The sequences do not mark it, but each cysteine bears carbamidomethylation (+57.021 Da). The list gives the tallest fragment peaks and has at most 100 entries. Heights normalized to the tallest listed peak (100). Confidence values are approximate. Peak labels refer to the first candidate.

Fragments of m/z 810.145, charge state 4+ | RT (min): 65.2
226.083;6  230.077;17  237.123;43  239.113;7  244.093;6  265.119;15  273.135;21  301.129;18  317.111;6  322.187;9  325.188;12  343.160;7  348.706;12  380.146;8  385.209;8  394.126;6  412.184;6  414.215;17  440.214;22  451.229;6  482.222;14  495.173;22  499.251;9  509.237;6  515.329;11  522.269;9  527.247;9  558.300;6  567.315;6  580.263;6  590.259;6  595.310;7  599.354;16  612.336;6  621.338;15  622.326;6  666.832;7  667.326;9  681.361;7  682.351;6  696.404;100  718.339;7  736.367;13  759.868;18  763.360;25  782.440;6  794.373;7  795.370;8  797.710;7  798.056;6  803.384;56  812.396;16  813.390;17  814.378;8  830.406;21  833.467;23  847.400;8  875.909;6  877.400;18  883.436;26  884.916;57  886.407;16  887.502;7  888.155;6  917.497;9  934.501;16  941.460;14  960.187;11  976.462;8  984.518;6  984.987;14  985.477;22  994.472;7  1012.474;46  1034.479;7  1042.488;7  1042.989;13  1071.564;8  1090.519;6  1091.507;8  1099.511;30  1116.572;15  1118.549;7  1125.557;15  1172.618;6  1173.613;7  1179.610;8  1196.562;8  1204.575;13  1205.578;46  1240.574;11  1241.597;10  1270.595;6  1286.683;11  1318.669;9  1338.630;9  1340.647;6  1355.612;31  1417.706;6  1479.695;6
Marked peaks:
| m/z | ion |
|---|---|
| 230.077 | int(DN) |
| 239.113 | int(TH) |
| 317.111 | int(NDS) |
| 325.188 | int(PIN) |
| 343.160 | int(DNL) |
| 348.706 | y6++ |
| 385.209 | b4 |
| 440.214 | int(PIND) |
| 482.222 | b5-NH3 |
| 499.251 | b5 |
| 527.247 | int(PINDS) |
| 595.310 | b6-NH3 |
| 599.354 | y5 |
| 612.336 | b6 |
| 666.832 | y11++ |
| 681.361 | b7-H2O |
| 696.404 | y6 |
| 759.868 | y12++ |
| 794.373 | y13-H2O++ |
| 803.384 | y13++ |
| 812.396 | b8-H2O |
| 813.390 | b8-NH3 |
| 830.406 | b8 |
| 833.467 | y7 |
| 875.909 | y14-H2O++ |
| 884.916 | y14++ |
| 934.501 | y8 |
| 941.460 | y15++ |
| 976.462 | y16-NH3++ |
| 1042.488 | y17++ |
| 1042.989 | y17++ 13C |
| 1071.564 | y9 |
| 1099.511 | y18++ |
| 1172.618 | y10 |
| 1173.613 | y10 13C |
| 1204.575 | y20++ |
| 1338.630 | b13-H2O |
Best match: LGVDNLSMPINDSLYSWCTHTHPPVVER
Posterior probability: 0.99
Also possible: n/a
Modified residues: only the fixed ones; Share of listed intensity explained: 45%; Backbone bonds with an ion: 17 of 27; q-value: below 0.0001; Precursor neutral mass: 3236.551 Da; Residues the ladder does not order: L1-D4, S7-M8, P9-I10, D12-S13, P24-R28
Probably co-isolated: TYDDIEFDVAEFR, 2+, precursor 810.36. Ions: b2 265.119, y2 322.187, b3 380.146, y3 451.229, b4 495.173, y4 522.269, y5 621.338, y6 736.367, y7 883.436, y8 1012.474, y9 1125.557, y11 1355.612

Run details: Protease used: trypsin. Fragmentation mode: HCD.